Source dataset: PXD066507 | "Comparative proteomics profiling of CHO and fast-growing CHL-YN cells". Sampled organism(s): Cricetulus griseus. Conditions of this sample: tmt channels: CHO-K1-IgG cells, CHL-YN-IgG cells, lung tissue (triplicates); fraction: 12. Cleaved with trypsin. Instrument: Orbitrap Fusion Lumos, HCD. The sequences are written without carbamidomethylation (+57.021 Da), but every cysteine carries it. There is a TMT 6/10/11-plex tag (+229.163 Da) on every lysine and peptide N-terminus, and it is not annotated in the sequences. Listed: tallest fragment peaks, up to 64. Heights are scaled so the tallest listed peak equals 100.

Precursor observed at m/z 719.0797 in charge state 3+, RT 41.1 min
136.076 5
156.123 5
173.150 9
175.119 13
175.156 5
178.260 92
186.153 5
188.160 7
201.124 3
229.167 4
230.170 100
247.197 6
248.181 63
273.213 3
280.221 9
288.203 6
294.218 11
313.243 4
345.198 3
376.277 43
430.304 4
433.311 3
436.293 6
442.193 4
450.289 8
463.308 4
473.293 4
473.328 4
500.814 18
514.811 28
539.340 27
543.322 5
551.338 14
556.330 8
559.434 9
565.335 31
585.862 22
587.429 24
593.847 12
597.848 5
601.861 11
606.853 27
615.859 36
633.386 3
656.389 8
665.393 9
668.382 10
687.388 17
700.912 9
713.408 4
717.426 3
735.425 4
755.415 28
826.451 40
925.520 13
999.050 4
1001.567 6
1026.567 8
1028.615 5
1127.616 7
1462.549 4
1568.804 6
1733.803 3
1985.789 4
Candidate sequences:
1) KPNTETTVASEYK 0.99
PTMs: only the fixed ones; Mass error: +1.5 ppm; Taxon: Cricetulus griseus; Observed mass: 2154.217 Da; Stretches of unproven order: P2-T4
Peak assignments:
376.277: y1
539.340: y2
668.382: y3
755.415: y4
826.451: y5
925.520: y6
1026.567: y7
1127.616: y8
1568.804: y12
587.429: b1
294.218: b1^2+
450.289: b4^2+
1028.615: b5
514.811: b5^2+
565.335: b6^2+
615.859: b7^2+
665.393: b8^2+
700.912: b9^2+
556.330: b6-H2O^2+
606.853: b7-H2O^2+
656.389: b8-H2O^2+
735.425: b10-H2O^2+
559.434: a1
713.408: parent-NH3^3+
201.124: internal-TV
442.193: internal-PNTE
136.076: immonium Y
230.170: cleaved tag